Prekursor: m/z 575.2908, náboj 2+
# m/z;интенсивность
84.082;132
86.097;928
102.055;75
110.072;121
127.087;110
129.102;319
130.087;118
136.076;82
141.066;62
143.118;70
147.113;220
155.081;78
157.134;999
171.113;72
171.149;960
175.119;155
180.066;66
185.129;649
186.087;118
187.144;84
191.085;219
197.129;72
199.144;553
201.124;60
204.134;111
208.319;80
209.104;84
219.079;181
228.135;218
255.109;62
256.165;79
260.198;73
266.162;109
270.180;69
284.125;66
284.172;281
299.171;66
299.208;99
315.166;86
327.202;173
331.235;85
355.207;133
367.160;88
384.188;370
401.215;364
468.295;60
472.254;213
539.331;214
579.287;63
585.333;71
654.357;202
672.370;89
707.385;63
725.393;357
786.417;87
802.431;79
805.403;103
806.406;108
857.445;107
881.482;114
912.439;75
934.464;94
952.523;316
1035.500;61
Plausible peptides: {"M[+15.9949]AEGEADVALK": "80%", "something else": "20%"}
Measured neutral mass: 1148.567 Da
What each peak is: 147.113 [y1 +K] | 260.198 [y2 +L] | 331.235 [y3 +A] | 802.431 [y8] | 219.079 [b2 +M[+15.9949]A] | 129.102 [y1-18] | 130.087 [y1-17] | 155.081 [b2-64] | 284.125 [b3-64] | 191.085 [a2] | 84.082 [imm. K-17] | 86.097 [imm. L/I] | 102.055 [imm. E]

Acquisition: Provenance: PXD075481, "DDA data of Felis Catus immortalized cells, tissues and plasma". Species sampled: Felis catus. Experimental condition: material: brain tissue; health: healthy. Cleaved with trypsin. Acquisition: HCD on Q Exactive HF.